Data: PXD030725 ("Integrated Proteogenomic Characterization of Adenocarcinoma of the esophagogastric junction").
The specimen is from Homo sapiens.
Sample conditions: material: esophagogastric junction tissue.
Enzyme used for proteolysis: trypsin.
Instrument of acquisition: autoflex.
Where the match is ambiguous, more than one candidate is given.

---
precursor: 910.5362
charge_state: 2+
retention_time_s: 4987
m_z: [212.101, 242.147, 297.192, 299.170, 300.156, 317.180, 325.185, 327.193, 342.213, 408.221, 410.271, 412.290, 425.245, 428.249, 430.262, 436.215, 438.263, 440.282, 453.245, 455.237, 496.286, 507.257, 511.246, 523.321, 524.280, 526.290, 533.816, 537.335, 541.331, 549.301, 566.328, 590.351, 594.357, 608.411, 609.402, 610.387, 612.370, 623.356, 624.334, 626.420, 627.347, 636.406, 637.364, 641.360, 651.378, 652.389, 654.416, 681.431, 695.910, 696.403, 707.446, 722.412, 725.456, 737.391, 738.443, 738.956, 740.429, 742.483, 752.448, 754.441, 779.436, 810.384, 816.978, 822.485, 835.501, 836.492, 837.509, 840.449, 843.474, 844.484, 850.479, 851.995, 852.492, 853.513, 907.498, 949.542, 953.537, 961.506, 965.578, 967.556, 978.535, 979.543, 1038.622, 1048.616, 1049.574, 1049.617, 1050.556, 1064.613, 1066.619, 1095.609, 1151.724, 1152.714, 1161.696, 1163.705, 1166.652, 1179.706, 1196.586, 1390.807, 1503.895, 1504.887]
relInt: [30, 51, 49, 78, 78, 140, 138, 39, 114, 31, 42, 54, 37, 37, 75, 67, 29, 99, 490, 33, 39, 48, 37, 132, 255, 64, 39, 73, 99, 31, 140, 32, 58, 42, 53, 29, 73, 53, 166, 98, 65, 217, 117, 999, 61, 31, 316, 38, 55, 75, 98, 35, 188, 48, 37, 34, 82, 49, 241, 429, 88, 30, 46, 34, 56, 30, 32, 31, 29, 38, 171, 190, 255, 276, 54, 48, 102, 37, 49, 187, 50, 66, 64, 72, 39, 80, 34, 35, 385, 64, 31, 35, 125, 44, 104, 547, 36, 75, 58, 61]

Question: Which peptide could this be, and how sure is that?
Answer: LLGGVTIAQGGVLPNIQAV
Match probability: 0.99

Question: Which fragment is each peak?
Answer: 317.180 = y3, 430.262 = y4, 641.360 = y6, 754.441 = y7, 1095.609 = y11, 1166.652 = y12, 440.282 = b5, 541.331 = b6, 654.416 = b7, 725.456 = b8, 853.513 = b9, 967.556 = b11, 1066.619 = b12, 1179.706 = b13, 1390.807 = b15, 1503.895 = b16, 299.170 = y3-H2O, 300.156 = y3-NH3, 624.334 = y6-NH3, 523.321 = b6-H2O, 636.406 = b7-H2O, 707.446 = b8-H2O, 835.501 = b9-H2O, 836.492 = b9-NH3, 949.542 = b11-H2O, 1048.616 = b12-H2O, 1161.696 = b13-H2O, 412.290 = a5, 626.420 = a7, 1038.622 = a12, 212.101 = int PN, 242.147 = int IQ, 325.185 = int LPN, 453.245 = int PNIQ, 524.280 = int PNIQA, 1049.617 = b12-H2O 13C, 1504.887 = b16 13C